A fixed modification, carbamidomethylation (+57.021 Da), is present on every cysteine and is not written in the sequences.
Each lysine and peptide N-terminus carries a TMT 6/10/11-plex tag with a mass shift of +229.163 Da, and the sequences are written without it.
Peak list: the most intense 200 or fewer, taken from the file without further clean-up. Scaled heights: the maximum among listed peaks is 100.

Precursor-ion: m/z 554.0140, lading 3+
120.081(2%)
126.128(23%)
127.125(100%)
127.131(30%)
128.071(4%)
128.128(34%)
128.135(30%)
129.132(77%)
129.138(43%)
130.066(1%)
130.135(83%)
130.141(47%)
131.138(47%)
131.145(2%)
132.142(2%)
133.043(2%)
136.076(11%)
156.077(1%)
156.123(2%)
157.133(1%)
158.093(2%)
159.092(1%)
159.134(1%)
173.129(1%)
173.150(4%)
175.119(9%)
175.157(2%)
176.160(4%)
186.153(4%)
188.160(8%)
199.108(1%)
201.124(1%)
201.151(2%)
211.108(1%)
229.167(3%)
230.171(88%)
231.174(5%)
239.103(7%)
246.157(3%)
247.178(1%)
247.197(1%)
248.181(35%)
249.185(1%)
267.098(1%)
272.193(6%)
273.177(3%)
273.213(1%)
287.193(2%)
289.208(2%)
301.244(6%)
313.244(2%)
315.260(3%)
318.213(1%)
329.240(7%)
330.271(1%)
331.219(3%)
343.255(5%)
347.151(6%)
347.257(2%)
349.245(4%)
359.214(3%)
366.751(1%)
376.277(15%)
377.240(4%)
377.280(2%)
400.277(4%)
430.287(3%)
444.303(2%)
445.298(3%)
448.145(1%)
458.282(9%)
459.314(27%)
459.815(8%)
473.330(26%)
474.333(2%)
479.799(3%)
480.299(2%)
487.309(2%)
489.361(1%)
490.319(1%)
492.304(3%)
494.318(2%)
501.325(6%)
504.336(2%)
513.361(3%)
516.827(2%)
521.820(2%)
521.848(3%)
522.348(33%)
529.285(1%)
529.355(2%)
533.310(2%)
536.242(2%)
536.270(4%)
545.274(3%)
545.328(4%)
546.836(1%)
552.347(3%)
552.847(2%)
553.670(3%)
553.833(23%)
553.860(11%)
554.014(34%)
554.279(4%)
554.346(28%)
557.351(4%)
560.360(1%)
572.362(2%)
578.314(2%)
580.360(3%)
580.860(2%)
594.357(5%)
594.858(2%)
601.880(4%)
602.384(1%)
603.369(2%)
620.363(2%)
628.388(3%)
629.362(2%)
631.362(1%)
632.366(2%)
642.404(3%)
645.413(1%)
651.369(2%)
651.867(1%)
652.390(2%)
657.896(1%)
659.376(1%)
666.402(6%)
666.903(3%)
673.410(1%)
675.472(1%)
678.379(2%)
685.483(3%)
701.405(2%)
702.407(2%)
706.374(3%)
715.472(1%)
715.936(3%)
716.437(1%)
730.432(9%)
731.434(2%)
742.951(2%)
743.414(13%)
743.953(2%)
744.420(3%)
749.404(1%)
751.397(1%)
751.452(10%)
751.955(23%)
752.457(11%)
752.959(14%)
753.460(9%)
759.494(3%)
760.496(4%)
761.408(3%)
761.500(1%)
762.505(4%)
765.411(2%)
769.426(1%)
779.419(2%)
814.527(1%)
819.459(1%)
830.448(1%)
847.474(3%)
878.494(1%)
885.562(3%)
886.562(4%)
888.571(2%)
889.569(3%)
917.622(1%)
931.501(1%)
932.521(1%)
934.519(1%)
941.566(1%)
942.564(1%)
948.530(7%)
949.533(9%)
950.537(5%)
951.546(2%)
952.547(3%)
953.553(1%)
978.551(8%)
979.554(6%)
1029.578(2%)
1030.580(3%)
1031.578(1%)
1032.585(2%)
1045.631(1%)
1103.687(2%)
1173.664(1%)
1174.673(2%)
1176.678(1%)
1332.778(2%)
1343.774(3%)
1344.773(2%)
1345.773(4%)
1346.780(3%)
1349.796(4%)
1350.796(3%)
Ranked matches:
1. VEVADSKPK, firm, 99%
Modified residues: only the fixed ones; Calculated mass: 1659.0176 Da; Share of listed intensity explained: 60%; Cleavages seen: 8 of 8; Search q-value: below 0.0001; Protein match: Periaxin (Prx, O55103); Residues: 955-963; Residues whose order the peaks leave open: none
Labelled peaks: reporter (126.128), reporter (127.125), reporter (127.131), reporter (128.128), reporter (128.135), reporter (129.132), reporter (129.138), reporter (130.135), reporter (130.141), reporter (131.138), reporter (131.145), reporter M+1 (132.142), whole tag (230.171), whole tag M+1 (231.174), a1 (301.244), b1 (329.240), y1 (376.277), y1 M+1 (377.280), a2 (430.287), b2 (458.282), y4^2 (459.314), y4^2 M+1 (459.815), y2 (473.330), y2 M+1 (474.333), y5^2 (516.827), a3 (529.355), y6^2 (552.347), y6^2 M+1 (552.847), p^3 (554.014), p^3 M+1 (554.346), b3 (557.351), b7^2 (594.357), b7^2 M+1 (594.858), y7^2 (601.880), y7^2 M+1 (602.384), b4 (628.388), internal-ADSK (631.362), y8^2 (666.402), y8^2 M+1 (666.903), b5 (743.414), b5 M+1 (744.420), b6 (830.448), y4 (917.622), y6 (1103.687)

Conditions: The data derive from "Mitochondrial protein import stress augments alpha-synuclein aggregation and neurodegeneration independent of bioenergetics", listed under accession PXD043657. The sample was obtained from Mus musculus. Experimental condition: material: spinal cord, Triton X-100 insoluble fraction; extract: 0.5% Triton X-100 insoluble fraction. The protease used was trypsin. The peptides were measured on Orbitrap Fusion Lumos.